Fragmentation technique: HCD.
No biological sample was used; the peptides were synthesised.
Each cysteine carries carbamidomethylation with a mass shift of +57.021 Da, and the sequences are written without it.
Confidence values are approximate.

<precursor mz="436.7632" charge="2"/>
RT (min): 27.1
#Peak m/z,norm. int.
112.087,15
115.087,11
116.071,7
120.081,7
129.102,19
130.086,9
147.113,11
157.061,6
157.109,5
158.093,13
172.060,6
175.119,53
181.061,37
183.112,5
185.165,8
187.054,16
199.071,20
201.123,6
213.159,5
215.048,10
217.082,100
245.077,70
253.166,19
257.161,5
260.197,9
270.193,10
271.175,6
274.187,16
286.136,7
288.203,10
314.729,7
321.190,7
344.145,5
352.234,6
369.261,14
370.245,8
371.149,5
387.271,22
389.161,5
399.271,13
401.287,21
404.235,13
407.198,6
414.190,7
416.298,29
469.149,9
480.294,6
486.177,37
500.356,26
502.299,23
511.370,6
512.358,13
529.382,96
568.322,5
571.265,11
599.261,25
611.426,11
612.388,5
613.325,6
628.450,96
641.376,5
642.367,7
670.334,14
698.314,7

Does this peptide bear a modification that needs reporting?
No modifications to list.

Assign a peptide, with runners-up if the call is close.
DEVIRLK
How sure: 98%

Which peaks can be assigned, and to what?
Imm-R-NH3: 112.09
y1-H2O: 129.10
y1-NH3: 130.09
y1: 147.11
internal VI-CO: 185.17
internal VI: 213.16
a2: 217.08
b2: 245.08
y2: 260.20
internal IR: 270.19
y5++: 314.73
b3: 344.15
internal VIR: 369.26
y6-H2O++: 370.25
y3-NH3: 399.27
y3: 416.30
y4-H2O: 511.37
y4-NH3: 512.36
y4: 529.38
y5-NH3: 611.43
b5: 613.33
y5: 628.45

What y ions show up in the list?
y1, y2, y3, y4 and y5.

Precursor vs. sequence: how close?
The expected m/z is 436.7636, making the error -1.0 ppm.

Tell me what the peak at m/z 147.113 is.
The ion y1 gives the peak at m/z 147.113; it corresponds to the last residue (K), charge 1+.

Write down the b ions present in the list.
b2, b3 and b5.